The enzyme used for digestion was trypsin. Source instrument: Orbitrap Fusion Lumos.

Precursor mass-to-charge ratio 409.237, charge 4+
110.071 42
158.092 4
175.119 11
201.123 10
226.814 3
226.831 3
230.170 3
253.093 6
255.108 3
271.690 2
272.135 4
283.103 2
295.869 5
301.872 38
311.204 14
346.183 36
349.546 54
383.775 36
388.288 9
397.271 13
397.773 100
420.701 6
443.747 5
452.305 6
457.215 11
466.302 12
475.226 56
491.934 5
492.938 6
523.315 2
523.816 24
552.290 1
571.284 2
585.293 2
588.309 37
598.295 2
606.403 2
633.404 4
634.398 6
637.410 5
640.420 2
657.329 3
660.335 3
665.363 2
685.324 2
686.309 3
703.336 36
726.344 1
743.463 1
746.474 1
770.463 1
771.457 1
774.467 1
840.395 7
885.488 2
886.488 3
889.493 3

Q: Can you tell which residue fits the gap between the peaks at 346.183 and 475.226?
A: A residue mass of 129.043, that of glutamate (E), matches the observed gap of 129.043.

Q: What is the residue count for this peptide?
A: It contains 9 residues.

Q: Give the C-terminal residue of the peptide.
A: Arginine, i.e. R.

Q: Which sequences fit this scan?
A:
  [TMTpro]-GK[TMTpro]HDIEGNR | 0.99

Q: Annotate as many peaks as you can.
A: 175.119: y1, 346.183: y3, 475.226: y4, 588.309: y5, 703.336: y6, 840.395: y7, 420.701: y7^2, 397.773: b2^2, 466.302: b3^2, 311.204: b3^3, 523.816: b4^2, 349.546: b4^3, 158.092: y1-NH3, 272.135: y2-NH3, 457.215: y4-H2O, 571.284: y5-NH3, 685.324: y6-H2O, 686.309: y6-NH3, 253.093: int(HD), 110.071: immonium H